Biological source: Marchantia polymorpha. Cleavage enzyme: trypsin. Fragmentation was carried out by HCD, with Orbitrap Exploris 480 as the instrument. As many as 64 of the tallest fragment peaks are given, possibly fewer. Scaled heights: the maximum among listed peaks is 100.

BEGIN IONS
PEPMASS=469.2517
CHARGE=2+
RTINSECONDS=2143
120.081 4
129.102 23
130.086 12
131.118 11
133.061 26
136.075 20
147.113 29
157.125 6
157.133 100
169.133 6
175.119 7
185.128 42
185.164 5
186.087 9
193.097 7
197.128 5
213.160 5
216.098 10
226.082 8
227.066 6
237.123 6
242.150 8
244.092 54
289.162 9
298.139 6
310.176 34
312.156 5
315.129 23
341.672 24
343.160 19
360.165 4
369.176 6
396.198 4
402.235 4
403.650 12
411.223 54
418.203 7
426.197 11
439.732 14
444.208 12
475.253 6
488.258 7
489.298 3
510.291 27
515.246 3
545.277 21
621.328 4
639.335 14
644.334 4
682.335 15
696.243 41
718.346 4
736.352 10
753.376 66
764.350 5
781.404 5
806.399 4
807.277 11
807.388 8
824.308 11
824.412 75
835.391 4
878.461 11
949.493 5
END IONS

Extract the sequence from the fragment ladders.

Precursor record: m/z 469.2517 | charge 2+ | neutral mass 936.489 Da.

We read the y series from the C-terminus, starting from water plus a proton (19.018):
y1 147.113: +128.095 = K
y2 310.176: +163.063 = Y
y3 411.223: +101.047 = T
y4 510.291: +99.068 = V
y5 639.335: +129.044 = E
y6 753.376: +114.041 = N
y7 824.412: +71.036 = A
Remaining mass between the last y ion and MH+: 113.08 = L/I

LANEVTYK, calculated mass 936.492 Da, is the peptide that was matched. These steps cannot tell L from I.

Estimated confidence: 99%
Ions assigned: y1-H2O 129.102, y1-NH3 130.086, Y immonium 136.075, y1 147.113, a2 157.133, b2 185.128, internal AN 186.087, internal NE-CO 216.098, internal NE-H2O 226.082, internal NE 244.092, y2 310.176, internal ANE 315.129, internal NEV 343.160, y3 411.223, internal NEVT 444.208, y4 510.291, y5-H2O 621.328, y5 639.335, y6-NH3 736.352, y6 753.376, y7-H2O 806.399, y7-NH3 807.388, y7 824.412